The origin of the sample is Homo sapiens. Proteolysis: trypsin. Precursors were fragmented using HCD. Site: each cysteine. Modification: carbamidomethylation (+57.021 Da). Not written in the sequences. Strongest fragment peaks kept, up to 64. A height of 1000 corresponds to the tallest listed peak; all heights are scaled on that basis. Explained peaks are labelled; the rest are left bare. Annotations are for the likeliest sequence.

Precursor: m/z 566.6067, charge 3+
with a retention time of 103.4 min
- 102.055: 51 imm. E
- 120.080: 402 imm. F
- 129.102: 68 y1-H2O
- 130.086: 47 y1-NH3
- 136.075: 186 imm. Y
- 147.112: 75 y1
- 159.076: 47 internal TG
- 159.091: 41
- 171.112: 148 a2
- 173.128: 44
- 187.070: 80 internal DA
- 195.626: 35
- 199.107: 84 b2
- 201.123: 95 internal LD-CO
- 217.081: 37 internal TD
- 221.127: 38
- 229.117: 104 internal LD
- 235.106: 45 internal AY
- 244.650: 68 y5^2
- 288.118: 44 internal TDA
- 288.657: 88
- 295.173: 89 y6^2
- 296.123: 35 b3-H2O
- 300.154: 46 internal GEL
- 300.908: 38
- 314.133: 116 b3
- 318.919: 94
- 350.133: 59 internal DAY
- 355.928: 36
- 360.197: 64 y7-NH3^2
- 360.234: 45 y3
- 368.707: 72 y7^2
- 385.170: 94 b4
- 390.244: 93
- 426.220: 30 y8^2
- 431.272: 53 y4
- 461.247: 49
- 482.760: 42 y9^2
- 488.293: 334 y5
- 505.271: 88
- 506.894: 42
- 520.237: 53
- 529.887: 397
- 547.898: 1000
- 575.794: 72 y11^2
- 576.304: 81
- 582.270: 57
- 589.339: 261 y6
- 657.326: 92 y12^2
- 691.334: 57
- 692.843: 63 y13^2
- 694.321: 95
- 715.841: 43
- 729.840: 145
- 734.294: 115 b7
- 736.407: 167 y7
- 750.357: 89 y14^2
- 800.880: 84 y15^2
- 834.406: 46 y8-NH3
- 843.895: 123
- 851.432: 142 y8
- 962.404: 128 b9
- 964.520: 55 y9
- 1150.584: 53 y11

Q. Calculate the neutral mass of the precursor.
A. 1696.798 Da; that is (m/z − 1.00728) times 3.

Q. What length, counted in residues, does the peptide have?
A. It contains 16 residues.

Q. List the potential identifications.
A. PTDAYGELDFTGAGRK
Conf.: high, 99%

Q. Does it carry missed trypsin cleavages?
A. The sequence shows 1: after R15.